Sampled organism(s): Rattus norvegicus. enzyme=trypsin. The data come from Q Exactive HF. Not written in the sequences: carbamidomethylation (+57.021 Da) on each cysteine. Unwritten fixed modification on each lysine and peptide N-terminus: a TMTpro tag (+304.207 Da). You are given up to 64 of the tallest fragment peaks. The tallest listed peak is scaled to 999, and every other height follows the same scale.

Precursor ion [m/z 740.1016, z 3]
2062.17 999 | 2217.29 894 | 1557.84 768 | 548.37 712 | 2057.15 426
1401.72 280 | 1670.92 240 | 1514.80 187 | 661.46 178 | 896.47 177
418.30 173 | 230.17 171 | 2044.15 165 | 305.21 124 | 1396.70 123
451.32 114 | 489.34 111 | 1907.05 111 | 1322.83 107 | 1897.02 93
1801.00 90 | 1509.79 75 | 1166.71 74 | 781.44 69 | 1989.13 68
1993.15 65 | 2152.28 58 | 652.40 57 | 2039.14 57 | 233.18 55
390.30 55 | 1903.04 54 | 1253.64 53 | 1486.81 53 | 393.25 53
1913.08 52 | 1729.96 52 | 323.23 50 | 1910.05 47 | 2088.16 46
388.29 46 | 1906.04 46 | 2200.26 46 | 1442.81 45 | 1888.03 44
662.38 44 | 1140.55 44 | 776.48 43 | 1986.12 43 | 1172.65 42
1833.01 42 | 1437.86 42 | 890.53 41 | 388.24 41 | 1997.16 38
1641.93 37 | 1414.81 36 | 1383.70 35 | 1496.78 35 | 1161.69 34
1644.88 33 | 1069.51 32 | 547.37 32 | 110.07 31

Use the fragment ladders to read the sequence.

Precursor (3+) at m/z 740.1016: neutral mass 2217.283 Da.

Take water plus a proton (19.018) as the start and read the y series from the C-terminus:
y1 451.32: +432.30 = K(+304.21)
y2 548.37: +97.05 = P
y3 661.46: +113.09 = L/I
y4 776.48: +115.02 = D
y5 890.53: +114.05 = N
y6 1322.83: +432.30 = K(+304.21)
y7 1437.86: +115.03 = D
y9 1729.96: +292.10 = a gap consistent with E + Y
y10 1801.00: +71.04 = A
Beyond the last y ion, up to the whole peptide (MH+): 417.29 = L/I with the terminal +304.21

b ladder as read from the N-terminus, with a proton (1.007) as the base:
b1 418.30: +417.29 = L/I with the terminal +304.21
b2 489.34: +71.04 = A
b3 652.40: +163.06 = Y
b4 781.44: +129.04 = E
b5 896.47: +115.03 = D
b7 1442.81: +546.34 = a gap consistent with K(+304.21) + N
b8 1557.84: +115.03 = D
b9 1670.92: +113.08 = L/I
From the end of the b ladder to the whole peptide (MH+, less water): 529.36 = a gap consistent with K(+304.21) + P

The spectrum matches LAYEDKNDIPK, whose calculated mass is 2217.283 Da. Caveat: nothing in these steps tells L from I.

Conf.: 99%
Assigned peaks: 451.32: y1, 548.37: y2, 661.46: y3, 776.48: y4, 890.53: y5, 1322.83: y6, 1437.86: y7, 1729.96: y9, 1801.00: y10, 418.30: b1, 489.34: b2, 652.40: b3, 781.44: b4, 896.47: b5, 1442.81: b7, 1557.84: b8, 1670.92: b9, 390.30: a1, 1414.81: a7, 662.38: internal DKN, 305.21: whole tag